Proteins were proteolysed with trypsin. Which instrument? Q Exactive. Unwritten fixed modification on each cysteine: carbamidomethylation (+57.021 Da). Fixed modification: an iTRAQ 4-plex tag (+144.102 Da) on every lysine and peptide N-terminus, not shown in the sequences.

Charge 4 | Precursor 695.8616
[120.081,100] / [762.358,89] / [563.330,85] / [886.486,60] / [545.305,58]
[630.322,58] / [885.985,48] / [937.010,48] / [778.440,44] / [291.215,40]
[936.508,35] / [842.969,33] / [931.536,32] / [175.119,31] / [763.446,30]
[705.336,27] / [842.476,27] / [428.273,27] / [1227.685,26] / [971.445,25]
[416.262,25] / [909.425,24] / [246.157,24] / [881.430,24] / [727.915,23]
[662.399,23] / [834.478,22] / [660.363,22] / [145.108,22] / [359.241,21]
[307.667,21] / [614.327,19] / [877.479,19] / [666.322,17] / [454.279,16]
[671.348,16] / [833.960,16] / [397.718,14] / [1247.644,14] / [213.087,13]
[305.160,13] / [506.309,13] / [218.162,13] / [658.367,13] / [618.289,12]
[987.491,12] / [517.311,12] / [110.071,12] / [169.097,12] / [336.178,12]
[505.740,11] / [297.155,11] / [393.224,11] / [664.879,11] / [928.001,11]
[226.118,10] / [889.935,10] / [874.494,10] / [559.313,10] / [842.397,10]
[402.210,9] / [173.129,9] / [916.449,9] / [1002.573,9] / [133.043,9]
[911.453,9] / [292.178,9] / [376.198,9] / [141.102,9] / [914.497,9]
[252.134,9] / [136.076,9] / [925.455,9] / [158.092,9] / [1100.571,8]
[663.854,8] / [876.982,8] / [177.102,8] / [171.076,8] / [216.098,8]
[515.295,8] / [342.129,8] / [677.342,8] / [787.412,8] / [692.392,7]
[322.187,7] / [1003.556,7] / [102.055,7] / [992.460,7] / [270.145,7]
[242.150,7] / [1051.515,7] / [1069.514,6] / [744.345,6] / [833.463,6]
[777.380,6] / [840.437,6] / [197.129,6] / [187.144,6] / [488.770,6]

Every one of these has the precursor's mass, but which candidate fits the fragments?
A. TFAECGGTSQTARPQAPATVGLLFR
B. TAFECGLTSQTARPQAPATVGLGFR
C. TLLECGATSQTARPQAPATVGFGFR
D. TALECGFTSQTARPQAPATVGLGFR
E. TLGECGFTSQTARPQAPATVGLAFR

E, peptide TLGECGFTSQTARPQAPATVGLAFR. Compare the matched b and y ions: 4 for A, 3 for B, 5 for C, 4 for D and 27 for E.

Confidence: very high
Annotation:
| m/z | ion |
|---|---|
| 175.119 | y1 |
| 322.187 | y2 |
| 393.224 | y3 |
| 506.309 | y4 |
| 563.330 | y5 |
| 662.399 | y6 |
| 763.446 | y7 |
| 834.478 | y8 |
| 931.536 | y9 |
| 1002.573 | y10 |
| 1227.685 | y12 |
| 692.392 | y13^2 |
| 727.915 | y14^2 |
| 778.440 | y15^2 |
| 842.476 | y16^2 |
| 885.985 | y17^2 |
| 936.508 | y18^2 |
| 246.157 | b1 |
| 359.241 | b2 |
| 416.262 | b3 |
| 545.305 | b4 |
| 705.336 | b5 |
| 762.358 | b6 |
| 909.425 | b7 |
| 777.380 | b13^2 |
| 889.935 | b15^2 |
| 925.455 | b16^2 |
| 158.092 | y1-17 |
| 305.160 | y2-17 |
| 376.198 | y3-17 |
| 833.463 | y16-18^2 |
| 833.960 | y16-17^2 |
| 876.982 | y17-18^2 |
| 877.479 | y17-17^2 |
| 928.001 | y18-17^2 |
| 744.345 | b6-18 |
| 992.460 | b8-18 |
| 916.449 | b16-18^2 |
| 1051.515 | b19-17^2 |
| 218.162 | a1 |
| 517.311 | a4 |
| 677.342 | a5 |
| 881.430 | a7 |
| 141.102 | internal AP-28 |
| 169.097 | internal AP |
| 216.098 | internal SQ |
| 226.118 | internal PQ |
| 242.150 | internal GLA |
| 252.134 | internal PAT-18 |
| 270.145 | internal PAT |
| 297.155 | internal PQA |
| 102.055 | imm E |
| 120.081 | imm F |
| 133.043 | imm C(cam) |
| 145.108 | cleaved tag |
| 886.486 | y17^2 isotope |
| 937.010 | y18^2 isotope |